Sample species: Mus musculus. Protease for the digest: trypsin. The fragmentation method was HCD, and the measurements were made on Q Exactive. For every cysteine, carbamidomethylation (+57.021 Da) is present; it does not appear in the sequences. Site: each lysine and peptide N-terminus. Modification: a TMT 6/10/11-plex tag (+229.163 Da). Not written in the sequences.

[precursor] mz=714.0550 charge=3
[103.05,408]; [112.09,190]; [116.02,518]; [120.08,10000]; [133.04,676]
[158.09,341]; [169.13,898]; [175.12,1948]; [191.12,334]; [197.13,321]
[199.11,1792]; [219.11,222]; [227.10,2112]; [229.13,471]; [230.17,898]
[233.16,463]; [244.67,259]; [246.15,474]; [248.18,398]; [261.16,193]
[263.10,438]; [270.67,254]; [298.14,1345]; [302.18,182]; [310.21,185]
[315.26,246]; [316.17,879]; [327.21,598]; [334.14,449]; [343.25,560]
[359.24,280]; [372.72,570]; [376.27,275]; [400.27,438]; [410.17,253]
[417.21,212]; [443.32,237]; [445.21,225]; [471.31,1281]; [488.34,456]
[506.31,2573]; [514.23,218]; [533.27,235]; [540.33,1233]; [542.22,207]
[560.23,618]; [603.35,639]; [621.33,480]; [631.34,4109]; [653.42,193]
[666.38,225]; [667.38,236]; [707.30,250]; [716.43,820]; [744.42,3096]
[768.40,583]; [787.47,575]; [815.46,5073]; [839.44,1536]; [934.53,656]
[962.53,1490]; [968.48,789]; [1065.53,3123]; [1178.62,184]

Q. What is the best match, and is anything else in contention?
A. LGACLAFLPEAFDFIAR
Certainty: 99%

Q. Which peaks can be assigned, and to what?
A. immonium R-NH3 (112.09), immonium F (120.08), immonium C(cam) (133.04), y1-NH3 (158.09), y1 (175.12), int(AF-CO) (191.12), int(PE-CO) (199.11), int(AF) (219.11), int(PE) (227.10), y2-NH3 (229.13), whole tag (230.17), int(FL-CO) (233.16), y2 (246.15), int(FL) (261.16), int(FD) (263.10), int(PEA) (298.14), a1 (315.26), int(AFD) (334.14), b1 (343.25), y3 (359.24), b2 (400.27), int(FDF) (410.17), a3 (443.32), int(PEAF) (445.21), b3 (471.31), y4 (506.31), y9(2+) (533.27), int(PEAFD) (560.23), a4 (603.35), y5 (621.33), b4 (631.34), int(PEAFDF) (707.30), a5 (716.43), b5 (744.42), y6 (768.40), a6 (787.47), b6 (815.46), y7 (839.44), a7 (934.53), b7 (962.53), y8 (968.48), y9 (1065.53), y10 (1178.62)

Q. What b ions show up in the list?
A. b1, b2, b3, b4, b5, b6 and b7.

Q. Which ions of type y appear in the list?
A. y1, y2, y3, y4, y5, y6, y7, y8, y9 and y10.

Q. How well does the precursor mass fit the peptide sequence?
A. The error is +2.0 ppm, given a calculated m/z of 714.0536.